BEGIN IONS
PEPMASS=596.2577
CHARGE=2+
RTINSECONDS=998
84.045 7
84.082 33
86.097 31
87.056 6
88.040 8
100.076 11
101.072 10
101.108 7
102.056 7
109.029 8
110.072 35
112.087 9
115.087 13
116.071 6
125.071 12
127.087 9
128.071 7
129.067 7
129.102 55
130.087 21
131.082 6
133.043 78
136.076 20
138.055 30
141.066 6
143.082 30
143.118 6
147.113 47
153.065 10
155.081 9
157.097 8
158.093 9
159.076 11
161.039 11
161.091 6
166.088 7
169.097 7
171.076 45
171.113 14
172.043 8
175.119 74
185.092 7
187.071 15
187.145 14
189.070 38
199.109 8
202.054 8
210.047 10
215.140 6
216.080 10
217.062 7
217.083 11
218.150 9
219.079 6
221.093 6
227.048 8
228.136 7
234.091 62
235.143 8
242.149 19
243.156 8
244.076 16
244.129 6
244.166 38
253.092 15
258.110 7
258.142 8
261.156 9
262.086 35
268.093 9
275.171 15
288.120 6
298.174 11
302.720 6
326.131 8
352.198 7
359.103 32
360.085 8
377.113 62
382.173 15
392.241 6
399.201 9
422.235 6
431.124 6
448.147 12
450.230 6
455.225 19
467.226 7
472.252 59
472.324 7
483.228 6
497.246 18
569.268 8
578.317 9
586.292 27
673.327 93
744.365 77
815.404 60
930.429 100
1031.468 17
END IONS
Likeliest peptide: C(cam)TDAASNPAER (0.99)
PTMs: carbamidomethylation on C1
Formula: C45H74N16O20S
Bonds covered: 8 of 10
Protein match: Secreted protein (CELE_Y37D8A.19, Q9XWU9)
Location: 54-64
Order taken from the database: P8-E10
Explained peaks: 930.429 [y9], 673.327 [y6], 133.043 [a1], 744.365 [y7], 175.119 [y1], 234.091 [a2], 377.113 [b3], 815.404 [y8], 472.252 [y4], 262.086 [b2], 359.103 [b3-H2O], 143.082 [internal AA], 586.292 [y5], 455.225 [y4-NH3], 1031.468 [y10], 244.076 [b2-H2O], 187.071 [internal DA], 115.087 [internal AA-CO], 448.147 [b4], 217.083 [internal TD], 159.076 [internal AS], 158.093 [y1-NH3], 399.201 [y8-H2O++], 112.087 [imm. R-NH3], 88.040 [imm. D], 569.268 [y5-NH3], 102.056 [imm. E], 258.110 [internal DAA], 169.097 [internal PA], 84.045 [imm. E-H2O], 141.066 [internal AS-H2O], 288.120 [internal TDA], 131.082 [internal AS-CO], 87.056 [imm. N]

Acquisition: Organisms in this study: Caenorhabditis elegans and Homo sapiens. Proteins were cut into peptides with trypsin. Spectra from Q Exactive HF, fragmentation method HCD.